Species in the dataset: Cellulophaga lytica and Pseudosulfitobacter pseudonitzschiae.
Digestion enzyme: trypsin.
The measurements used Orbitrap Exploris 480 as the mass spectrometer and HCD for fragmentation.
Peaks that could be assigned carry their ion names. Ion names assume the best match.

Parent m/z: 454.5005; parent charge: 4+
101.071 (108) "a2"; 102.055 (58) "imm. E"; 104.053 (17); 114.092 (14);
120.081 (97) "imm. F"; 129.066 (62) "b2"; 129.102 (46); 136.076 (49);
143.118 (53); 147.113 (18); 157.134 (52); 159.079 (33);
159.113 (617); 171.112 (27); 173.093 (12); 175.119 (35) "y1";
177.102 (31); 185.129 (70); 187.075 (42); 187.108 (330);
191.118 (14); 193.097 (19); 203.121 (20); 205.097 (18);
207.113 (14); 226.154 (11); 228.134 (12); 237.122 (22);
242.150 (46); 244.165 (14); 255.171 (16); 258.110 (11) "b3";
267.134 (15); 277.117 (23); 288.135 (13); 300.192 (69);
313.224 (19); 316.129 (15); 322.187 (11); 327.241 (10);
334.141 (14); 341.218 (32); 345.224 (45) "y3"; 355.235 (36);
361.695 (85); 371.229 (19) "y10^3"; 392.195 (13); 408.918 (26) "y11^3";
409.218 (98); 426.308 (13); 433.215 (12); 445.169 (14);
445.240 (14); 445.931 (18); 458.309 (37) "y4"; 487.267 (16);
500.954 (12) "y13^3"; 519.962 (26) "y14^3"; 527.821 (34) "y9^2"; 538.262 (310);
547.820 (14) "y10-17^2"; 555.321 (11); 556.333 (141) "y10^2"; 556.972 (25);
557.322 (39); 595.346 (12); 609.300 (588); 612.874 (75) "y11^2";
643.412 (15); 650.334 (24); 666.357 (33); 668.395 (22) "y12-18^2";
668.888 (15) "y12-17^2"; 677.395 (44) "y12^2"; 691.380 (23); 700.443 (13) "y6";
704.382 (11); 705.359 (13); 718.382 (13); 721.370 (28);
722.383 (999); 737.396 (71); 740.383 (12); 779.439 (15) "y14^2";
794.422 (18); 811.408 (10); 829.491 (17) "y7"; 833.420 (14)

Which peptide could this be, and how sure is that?
GAEGFEIGPKENKLGIR - 99%

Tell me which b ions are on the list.
b2 and b3.

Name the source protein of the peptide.
Cyclohex-1-ene-1-carbonyl-CoA dehydrogenase (Celly_2036, F0RDU7, Cellulophaga lytica), residues 189 to 205.